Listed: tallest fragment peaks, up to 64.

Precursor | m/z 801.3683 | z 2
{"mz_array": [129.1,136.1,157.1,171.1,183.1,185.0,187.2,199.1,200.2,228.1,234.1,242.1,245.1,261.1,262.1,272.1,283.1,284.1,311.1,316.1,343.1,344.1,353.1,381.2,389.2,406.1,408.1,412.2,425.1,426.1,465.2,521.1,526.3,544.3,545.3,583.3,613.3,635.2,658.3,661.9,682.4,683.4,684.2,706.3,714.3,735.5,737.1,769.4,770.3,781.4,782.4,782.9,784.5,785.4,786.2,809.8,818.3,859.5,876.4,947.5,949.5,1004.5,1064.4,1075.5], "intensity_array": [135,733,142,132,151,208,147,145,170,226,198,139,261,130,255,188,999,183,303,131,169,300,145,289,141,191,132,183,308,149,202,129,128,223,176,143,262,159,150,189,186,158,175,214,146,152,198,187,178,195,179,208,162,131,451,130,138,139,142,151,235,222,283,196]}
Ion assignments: 234.1 y2, 381.2 y3, 544.3 y4, 658.3 y5, 786.2 y6, 949.5 y7, 1064.4 y8, 311.1 b2, 425.1 b3, 129.1 y1-H2O, 526.3 y4-H2O, 408.1 b3-NH3, 521.1 b4-NH3, 635.2 b5-H2O, 283.1 a2
Putative peptide: YFNLDYQNYFSK [99%]
Mods: none
Formula: C77H100N16O22
Share of listed intensity explained: 31%
Bonds covered: 9 of 11
Protein: Amidohydrolase (Tery_1843, Q114H5)
Location: 273-284
Taxon: Trichodesmium erythraeum
Precursor neutral mass: 1600.722 Da

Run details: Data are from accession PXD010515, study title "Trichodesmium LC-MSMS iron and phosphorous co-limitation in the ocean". Material from Trichodesmium erythraeum IMS101 was analysed. Recorded for this sample: strain: IMS101. enzyme=trypsin. Spectrometer: Orbitrap Fusion. Fragment m/z values are accurate only to about 0.5.